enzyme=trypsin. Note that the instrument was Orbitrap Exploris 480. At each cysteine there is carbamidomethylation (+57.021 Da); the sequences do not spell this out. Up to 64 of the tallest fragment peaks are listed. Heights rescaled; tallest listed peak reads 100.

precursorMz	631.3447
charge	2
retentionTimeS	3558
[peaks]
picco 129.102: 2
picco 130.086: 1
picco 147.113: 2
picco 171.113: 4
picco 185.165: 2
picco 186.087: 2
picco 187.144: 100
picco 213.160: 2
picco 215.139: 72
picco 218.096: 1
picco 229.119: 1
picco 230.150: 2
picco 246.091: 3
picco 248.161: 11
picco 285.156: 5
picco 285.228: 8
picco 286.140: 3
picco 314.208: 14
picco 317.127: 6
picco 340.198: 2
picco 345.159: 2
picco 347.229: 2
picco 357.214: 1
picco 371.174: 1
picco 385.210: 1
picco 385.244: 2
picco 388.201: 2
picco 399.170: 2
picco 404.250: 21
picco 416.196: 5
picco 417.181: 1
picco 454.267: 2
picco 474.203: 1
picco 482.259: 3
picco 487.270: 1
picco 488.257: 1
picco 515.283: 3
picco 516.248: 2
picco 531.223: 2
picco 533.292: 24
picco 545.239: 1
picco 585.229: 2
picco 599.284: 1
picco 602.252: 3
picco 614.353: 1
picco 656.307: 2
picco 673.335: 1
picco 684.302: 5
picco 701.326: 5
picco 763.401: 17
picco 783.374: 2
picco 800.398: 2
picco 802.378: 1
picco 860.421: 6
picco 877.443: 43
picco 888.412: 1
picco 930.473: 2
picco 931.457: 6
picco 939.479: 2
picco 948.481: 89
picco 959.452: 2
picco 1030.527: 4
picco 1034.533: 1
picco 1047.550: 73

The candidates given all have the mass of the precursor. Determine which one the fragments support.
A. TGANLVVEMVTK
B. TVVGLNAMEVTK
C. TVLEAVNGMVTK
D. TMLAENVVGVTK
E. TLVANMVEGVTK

TLVANMVEGVTK, choice E.

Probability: 99%
Fragment ions: y1-H2O = 129.102; y1-NH3 = 130.086; y1 = 147.113; int. VA = 171.113; int. LV-CO = 185.165; int. AN = 186.087; a2 = 187.144; int. LV = 213.160; b2 = 215.139; int. NM-CO = 218.096; int. VE = 229.119; y2-H2O = 230.150; int. NM = 246.091; y2 = 248.161; int. VAN = 285.156; int. VEG = 286.140; b3 = 314.208; int. ANM = 317.127; int. NMV = 345.159; y3 = 347.229; int. VEGV = 385.210; b4 = 385.244; y4 = 404.250; int. VANM = 416.196; int. MVEG = 417.181; int. NMVE = 474.203; b5-NH3 = 482.259; y5-H2O = 515.283; y5 = 533.292; y6-H2O = 614.353; y7 = 763.401; y8-NH3 = 860.421; y8 = 877.443; y9-H2O = 930.473; y9-NH3 = 931.457; y9 = 948.481; y10-NH3 = 1030.527; y10 = 1047.550